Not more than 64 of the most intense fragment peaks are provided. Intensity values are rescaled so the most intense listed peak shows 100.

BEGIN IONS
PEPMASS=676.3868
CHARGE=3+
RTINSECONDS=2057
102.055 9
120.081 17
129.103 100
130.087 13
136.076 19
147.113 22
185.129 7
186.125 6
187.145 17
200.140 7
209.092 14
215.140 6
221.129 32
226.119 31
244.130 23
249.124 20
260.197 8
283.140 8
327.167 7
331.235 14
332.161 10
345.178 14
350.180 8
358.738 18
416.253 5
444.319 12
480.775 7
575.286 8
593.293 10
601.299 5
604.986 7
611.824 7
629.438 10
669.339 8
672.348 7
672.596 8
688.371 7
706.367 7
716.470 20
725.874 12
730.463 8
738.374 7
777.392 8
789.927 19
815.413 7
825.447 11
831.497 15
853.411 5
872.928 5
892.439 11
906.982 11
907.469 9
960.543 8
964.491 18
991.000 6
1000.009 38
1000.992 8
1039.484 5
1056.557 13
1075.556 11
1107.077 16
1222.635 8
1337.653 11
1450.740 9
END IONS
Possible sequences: {"GTGKEQPLLEMLNVTIKR": 0.60, "another sequence or form": 0.40}
Observed mass: 2026.139 Da
Matched peaks: 730.463 = y6; 601.299 = b6; 706.367 = b13^2; 200.140 = y3-NH3^2; 327.167 = b4-NH3; 102.055 = immonium E
Looks chimeric with: DKTFTIADYAKLDFDEDSGKIALK/4 at m/z 676.85, with 147.113 = y1; 244.130 = b2; 260.197 = y2; 331.235 = y3; 345.178 = b3; 444.319 = y4; 593.293 = b5; 629.438 = y6; 716.470 = y7; 831.497 = y8; 892.439 = b8; 1075.556 = y10; 1222.635 = y11; 1337.653 = y12; 1450.740 = y13

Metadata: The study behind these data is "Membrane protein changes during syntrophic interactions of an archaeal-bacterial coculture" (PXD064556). Species in the dataset: Nitratidesulfovibrio vulgaris str. Hildenborough and Methanococcus maripaludis S2. Sample conditions: treatment: monoculture; material: whole cells; medium: CCMA medium, anaerobic, 37 °C; time: stationary phase. Proteolytic enzyme: trypsin. Fragmentation was carried out by HCD, with Orbitrap Exploris 480 as the instrument.